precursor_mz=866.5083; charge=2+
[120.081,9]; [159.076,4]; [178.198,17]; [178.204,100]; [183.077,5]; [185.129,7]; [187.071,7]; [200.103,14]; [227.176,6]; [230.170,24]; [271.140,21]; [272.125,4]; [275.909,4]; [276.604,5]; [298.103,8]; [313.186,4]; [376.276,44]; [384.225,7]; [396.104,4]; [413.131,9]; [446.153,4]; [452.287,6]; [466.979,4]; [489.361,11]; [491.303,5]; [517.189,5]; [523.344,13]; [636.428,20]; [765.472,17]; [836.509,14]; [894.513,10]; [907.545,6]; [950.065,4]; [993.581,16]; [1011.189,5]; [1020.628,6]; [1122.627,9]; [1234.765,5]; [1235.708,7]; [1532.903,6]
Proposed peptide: AQALLLEVEEIFK[TMT6plex], very high
Mass error: -0.0 ppm; Cleavages seen: 11 of 12; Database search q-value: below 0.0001; Taxon: Mus musculus; Precursor neutral mass: 1731.002 Da; Residues whose order the peaks leave open: A1-Q2
Fragment annotation:
[120.081,9] imm F; [159.076,4] unknown; [178.198,17] unknown; [178.204,100] unknown; [183.077,5] b(2)-NH3; [185.129,7] internal AL; [187.071,7] unknown; [200.103,14] b(2); [227.176,6] internal LL; [230.170,24] cleaved tag; [271.140,21] b(3); [272.125,4] unknown; [275.909,4] unknown; [276.604,5] unknown; [298.103,8] unknown; [313.186,4] internal QAL; [376.276,44] y(1); [384.225,7] b(4); [396.104,4] unknown; [413.131,9] unknown; [446.153,4] unknown; [452.287,6] unknown; [466.979,4] unknown; [489.361,11] unknown; [491.303,5] unknown; [517.189,5] unknown; [523.344,13] y(2); [636.428,20] y(3); [765.472,17] y(4); [836.509,14] unknown; [894.513,10] y(5); [907.545,6] unknown; [950.065,4] unknown; [993.581,16] y(6); [1011.189,5] unknown; [1020.628,6] unknown; [1122.627,9] y(7); [1234.765,5] unknown; [1235.708,7] y(8); [1532.903,6] y(11)

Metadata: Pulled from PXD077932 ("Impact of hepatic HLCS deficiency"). The sample was sourced from Mus musculus. Cleavage enzyme: trypsin. Spectra from Orbitrap Fusion Lumos, fragmentation method HCD.